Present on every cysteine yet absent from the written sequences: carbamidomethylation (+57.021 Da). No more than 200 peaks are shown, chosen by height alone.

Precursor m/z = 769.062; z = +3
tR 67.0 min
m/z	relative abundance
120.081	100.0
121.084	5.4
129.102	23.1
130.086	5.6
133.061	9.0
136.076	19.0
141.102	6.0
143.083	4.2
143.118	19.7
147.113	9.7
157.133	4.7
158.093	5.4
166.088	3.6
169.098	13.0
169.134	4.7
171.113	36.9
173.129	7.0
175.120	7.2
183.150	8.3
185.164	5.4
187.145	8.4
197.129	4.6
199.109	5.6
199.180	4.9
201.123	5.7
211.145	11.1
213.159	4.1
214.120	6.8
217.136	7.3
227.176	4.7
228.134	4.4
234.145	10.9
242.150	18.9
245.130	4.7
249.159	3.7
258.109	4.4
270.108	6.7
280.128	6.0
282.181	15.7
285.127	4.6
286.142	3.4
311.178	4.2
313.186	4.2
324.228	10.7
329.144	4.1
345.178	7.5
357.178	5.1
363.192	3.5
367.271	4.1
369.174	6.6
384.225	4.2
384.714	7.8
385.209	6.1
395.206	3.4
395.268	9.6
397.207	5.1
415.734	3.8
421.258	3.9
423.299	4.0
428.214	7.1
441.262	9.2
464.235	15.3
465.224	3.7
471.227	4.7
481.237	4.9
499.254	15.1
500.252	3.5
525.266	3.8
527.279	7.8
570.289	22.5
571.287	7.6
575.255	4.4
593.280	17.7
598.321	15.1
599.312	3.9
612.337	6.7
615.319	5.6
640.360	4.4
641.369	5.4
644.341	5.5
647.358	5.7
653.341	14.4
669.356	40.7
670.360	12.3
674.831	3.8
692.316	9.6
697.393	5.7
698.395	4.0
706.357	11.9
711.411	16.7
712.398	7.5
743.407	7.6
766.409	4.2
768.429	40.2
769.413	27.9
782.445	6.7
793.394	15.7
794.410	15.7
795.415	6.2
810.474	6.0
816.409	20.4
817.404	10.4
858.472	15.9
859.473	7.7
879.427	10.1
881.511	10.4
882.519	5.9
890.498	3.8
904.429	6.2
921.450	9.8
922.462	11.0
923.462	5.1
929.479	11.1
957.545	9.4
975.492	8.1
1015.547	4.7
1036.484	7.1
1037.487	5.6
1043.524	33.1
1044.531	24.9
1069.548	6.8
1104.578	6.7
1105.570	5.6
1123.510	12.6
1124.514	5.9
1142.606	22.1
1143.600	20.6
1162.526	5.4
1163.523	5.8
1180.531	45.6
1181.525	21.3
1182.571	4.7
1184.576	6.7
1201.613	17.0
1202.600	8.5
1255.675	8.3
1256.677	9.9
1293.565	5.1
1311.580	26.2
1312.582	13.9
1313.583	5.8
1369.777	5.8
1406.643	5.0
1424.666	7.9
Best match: VAAAADAVVLIMGSDQSIETESK, high, 99%
Calculated monoisotopic mass: 2304.1519 Da | Measured neutral mass: 2304.164 Da | Residues the ladder does not order: V1-A2, V9-L10
Peak assignments: 129.102 (y1-H2O+), 130.086 (y1-NH3+), 143.118 (a2+), 147.113 (y1+), 171.113 (b2+), 214.120 (AAA internal), 234.145 (y2+), 242.150 (b3+), 258.109 (AAD internal), 286.142 (DAV internal), 313.186 (b4+), 329.144 (AAAD internal), 345.178 (y3-H2O+), 357.178 (ADAV internal), 363.192 (y3+), 384.225 (b5+), 385.209 (DAVV internal), 397.207 (y7++), 464.235 (y4+), 481.237 (b6-H2O+), 499.254 (b6+), 570.289 (b7+), 571.287 (b7+ M+1), 593.280 (y5+), 669.356 (b8+), 670.360 (b8+ M+1), 706.357 (y6+), 793.394 (y7+), 881.511 (b10+), 882.519 (b10+ M+1), 904.429 (y8-NH3+), 921.450 (y8+), 1036.484 (y9+), 1037.487 (y9+ M+1), 1123.510 (y10+), 1124.514 (y10+ M+1), 1162.526 (y11-H2O+), 1163.523 (y11-NH3+), 1180.531 (y11+), 1181.525 (y11+ M+1), 1293.565 (y12-H2O+), 1311.580 (y12+), 1312.582 (y12+ M+1), 1313.583 (y12+ M+2), 1406.643 (y13-H2O+), 1424.666 (y13+)

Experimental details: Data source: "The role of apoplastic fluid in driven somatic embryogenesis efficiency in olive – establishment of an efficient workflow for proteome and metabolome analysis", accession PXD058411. The material is from Olea europaea subsp. europaea. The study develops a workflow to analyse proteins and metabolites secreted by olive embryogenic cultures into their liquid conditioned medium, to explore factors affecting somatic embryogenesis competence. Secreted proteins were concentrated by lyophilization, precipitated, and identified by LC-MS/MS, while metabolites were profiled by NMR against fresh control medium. Conditions of this sample: strain: cultivar Galega vulgar, embryogenic line; material: conditioned culture medium (secretome). The digesting enzyme was trypsin. Mass spectrometer: Orbitrap Exploris 240.